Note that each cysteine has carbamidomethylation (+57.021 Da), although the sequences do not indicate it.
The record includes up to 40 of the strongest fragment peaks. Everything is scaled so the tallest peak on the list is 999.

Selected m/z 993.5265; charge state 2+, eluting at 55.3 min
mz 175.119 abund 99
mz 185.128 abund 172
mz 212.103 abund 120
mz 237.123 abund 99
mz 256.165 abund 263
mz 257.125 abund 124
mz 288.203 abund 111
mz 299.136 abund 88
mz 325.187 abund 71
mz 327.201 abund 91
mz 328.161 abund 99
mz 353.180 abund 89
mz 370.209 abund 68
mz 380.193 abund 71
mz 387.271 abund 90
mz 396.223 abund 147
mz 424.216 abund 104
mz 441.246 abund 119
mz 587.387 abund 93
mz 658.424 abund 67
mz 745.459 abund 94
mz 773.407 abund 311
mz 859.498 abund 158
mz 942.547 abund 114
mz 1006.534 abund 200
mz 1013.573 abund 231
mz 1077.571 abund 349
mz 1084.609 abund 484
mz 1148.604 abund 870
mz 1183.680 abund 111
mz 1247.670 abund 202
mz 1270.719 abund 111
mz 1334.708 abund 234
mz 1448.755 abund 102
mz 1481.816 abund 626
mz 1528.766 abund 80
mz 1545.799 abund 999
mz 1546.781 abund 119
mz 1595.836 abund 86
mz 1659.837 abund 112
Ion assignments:
| m/z | ion |
|---|---|
| 175.119 | y_1 |
| 288.203 | y_2 |
| 387.271 | y_3 |
| 587.387 | y_5 |
| 658.424 | y_6 |
| 745.459 | y_7 |
| 859.498 | y_8 |
| 1006.534 | y_9 |
| 1077.571 | y_10 |
| 1148.604 | y_11 |
| 1247.670 | y_12 |
| 1334.708 | y_13 |
| 1448.755 | y_14 |
| 1545.799 | y_15 |
| 773.407 | y_15(2+) |
| 1659.837 | y_16 |
| 185.128 | b_2 |
| 256.165 | b_3 |
| 327.201 | b_4 |
| 441.246 | b_5 |
| 1013.573 | y_10-CH4SO |
| 1084.609 | y_11-CH4SO |
| 1183.680 | y_12-CH4SO |
| 1528.766 | y_15-NH3 |
| 424.216 | b_5-NH3 |
| 212.103 | internal NP |
| 257.125 | internal AAN |
| 299.136 | internal PNS |
| 370.209 | internal LAAN |
Assignment: ALAANPNSVAAM[Oxidation]NSASLVLR (confidence 99%)
Molecular formula: C83H144N26O28S; Calculated monoisotopic mass: 1985.0364 Da; Precursor error: +1.0 ppm; Order taken from the database: A1-L2, S16-L17

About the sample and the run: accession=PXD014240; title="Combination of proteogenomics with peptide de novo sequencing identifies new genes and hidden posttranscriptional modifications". Origin (species): Sordaria macrospora. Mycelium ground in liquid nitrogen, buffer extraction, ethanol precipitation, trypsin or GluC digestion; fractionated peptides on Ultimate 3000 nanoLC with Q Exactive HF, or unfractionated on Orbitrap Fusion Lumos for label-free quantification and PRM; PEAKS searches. The sample: strain: R19027 (wild type); genotype: wild type; genome: PRJNA391581; material: mycelium; time: 7 days; medium: BMM liquid medium; method: trypsin digestion, pH 8. The digesting enzyme was trypsin.